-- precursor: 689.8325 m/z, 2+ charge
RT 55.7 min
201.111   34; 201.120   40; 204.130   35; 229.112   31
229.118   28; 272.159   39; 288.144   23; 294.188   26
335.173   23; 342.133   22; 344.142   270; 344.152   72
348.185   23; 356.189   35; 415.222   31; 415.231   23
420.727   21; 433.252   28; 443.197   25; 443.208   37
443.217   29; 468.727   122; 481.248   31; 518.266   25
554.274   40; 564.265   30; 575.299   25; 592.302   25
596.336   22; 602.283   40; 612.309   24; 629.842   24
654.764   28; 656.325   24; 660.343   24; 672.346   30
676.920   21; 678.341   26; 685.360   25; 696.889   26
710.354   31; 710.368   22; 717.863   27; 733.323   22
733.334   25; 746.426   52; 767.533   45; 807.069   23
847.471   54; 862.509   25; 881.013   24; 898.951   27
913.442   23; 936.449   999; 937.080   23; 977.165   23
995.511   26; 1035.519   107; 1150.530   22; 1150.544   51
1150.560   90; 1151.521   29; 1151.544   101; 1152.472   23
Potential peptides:
* DIDVPEDLFMGK	probable
Modifications: none
Calculated monoisotopic mass: 1377.6486 Da
Precursor mass error: +1.3 ppm
Explained intensity: 53%
Protein match: CpXC domain-containing protein (NEF87_001368, A0ABY6HNJ2)
Position in protein: 19-30
Species: Candidatus Lokiarchaeum
Neutral mass: 1377.650 Da
Residues whose order the peaks leave open: D1-I2, P5-E6, D7-F9, M10-K12
Fragment ions: 201.120: a2; 229.118: b2; 335.173: y3; 344.142: b3; 443.217: b4; 468.727: y8^2+; 518.266: y9^2+; 602.283: int. PEDLF; 710.354: y6; 733.323: int. PEDLFM; 936.449: y8; 1035.519: y9; 1150.544: y10

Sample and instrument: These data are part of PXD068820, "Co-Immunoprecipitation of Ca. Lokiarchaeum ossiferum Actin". The sample was obtained from Candidatus Lokiarchaeum ossiferum. Experimental condition: material: formaldehyde-crosslinked cell lysate; treatment: IgG beads (control); extract: immunoprecipitation, on-bead digest. Protein digestion was performed with trypsin. The instrument was timsTOF HT.